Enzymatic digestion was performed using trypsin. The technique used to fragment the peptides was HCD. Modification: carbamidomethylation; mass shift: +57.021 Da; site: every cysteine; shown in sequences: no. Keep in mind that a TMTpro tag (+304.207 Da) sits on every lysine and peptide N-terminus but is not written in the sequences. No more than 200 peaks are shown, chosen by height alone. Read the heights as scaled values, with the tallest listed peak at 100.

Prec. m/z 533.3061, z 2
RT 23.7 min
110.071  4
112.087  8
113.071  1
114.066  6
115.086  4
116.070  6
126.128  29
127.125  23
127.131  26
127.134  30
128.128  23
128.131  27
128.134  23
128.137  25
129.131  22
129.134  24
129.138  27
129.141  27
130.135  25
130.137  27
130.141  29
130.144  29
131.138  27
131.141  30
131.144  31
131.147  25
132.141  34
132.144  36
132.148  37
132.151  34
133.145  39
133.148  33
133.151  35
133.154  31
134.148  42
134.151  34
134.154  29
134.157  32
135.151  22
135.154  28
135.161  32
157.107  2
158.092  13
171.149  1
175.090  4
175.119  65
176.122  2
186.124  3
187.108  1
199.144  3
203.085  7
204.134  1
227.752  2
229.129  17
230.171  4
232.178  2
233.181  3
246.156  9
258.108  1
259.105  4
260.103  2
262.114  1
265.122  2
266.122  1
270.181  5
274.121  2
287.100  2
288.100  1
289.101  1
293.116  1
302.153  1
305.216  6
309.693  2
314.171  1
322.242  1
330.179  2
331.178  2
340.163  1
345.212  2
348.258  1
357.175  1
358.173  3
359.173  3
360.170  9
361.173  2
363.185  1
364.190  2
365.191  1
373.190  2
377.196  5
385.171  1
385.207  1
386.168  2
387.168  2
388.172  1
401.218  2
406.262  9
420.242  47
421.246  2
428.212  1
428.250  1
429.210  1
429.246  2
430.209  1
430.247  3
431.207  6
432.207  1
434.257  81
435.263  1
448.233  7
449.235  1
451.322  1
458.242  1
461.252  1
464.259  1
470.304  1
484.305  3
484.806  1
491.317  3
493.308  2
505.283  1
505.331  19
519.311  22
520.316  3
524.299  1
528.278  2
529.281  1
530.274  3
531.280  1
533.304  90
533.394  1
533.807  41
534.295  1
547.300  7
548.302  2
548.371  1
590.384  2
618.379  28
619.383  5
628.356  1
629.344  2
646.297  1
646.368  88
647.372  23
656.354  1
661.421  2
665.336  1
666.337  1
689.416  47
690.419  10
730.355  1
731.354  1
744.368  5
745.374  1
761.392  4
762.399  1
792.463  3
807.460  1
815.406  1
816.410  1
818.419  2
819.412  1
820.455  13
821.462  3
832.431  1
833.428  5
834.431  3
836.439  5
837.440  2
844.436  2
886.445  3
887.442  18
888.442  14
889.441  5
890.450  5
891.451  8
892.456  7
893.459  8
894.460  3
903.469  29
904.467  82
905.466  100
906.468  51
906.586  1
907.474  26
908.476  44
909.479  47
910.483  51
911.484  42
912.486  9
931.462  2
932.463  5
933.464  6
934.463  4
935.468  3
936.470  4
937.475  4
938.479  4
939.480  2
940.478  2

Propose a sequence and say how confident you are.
{"DVVAMAR": "99%"}

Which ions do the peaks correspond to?
prec++ (533.304) | y6 (646.368) | y1 (175.119) | b4 (689.416) | b1 (420.242) | reporter ion (134.148) | prec++ 13C (533.807) | reporter ion (133.145) | reporter ion (132.148) | reporter ion (132.144) | reporter ion (133.151) | reporter ion (134.151) | reporter ion (132.151) | reporter ion (132.141) | reporter ion (133.148) | reporter ion (134.157) | reporter ion (135.161) | reporter ion (133.154) | reporter ion (131.144) | reporter ion (131.141) | reporter ion (127.134) | reporter ion (130.144) | reporter ion (126.128) | reporter ion (134.154) | reporter ion (130.141) | b3 (618.379) | reporter ion (135.154) | reporter ion (129.141) | reporter ion (128.131) | reporter ion (130.137) | reporter ion (129.138) | reporter ion (131.138) | reporter ion (127.131) | reporter ion (130.135) | reporter ion (128.137) | reporter ion (131.147) | reporter ion (129.134) | reporter ion (128.128) | reporter ion (127.125) | y6 13C (647.372) | reporter ion (128.134) | reporter ion (129.131) | reporter ion (135.151) | b2 (519.311) | y2-NH3 (229.129) | y1-NH3 (158.092) | b5 (820.455) | b4 13C (690.419) | y3-NH3 (360.170) | y2 (246.156) | imm R-NH3 (112.087) | y4 (448.233) | y5 (547.300) | y4-NH3 (431.207) | whole tag (305.216) | internal VVA (270.181) | y3 (377.196) | b3 13C (619.383) | a2 (491.317) | b5 13C (821.462) | b2 13C (520.316) | a5 (792.463) | y5-NH3 (530.274) | a3 (590.384) | a4 (661.421) | y1 13C (176.122) | b1 13C (421.246) | internal VAMA (373.190) | y1-H2O (157.107) | y6-NH3 (629.344) | internal VVAM (401.218) | y3-NH3 13C (361.173) | y5 13C (548.302) | internal AMA (274.121) | prec-H2O++ (524.299) | internal VAM (302.153) | y5-NH3 13C (531.280) | y4 13C (449.235) | y4-NH3 13C (432.207)

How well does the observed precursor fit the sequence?
The computed m/z is 533.3059; the error is therefore +0.3 ppm.

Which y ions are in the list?
y1, y2, y3, y4, y5 and y6.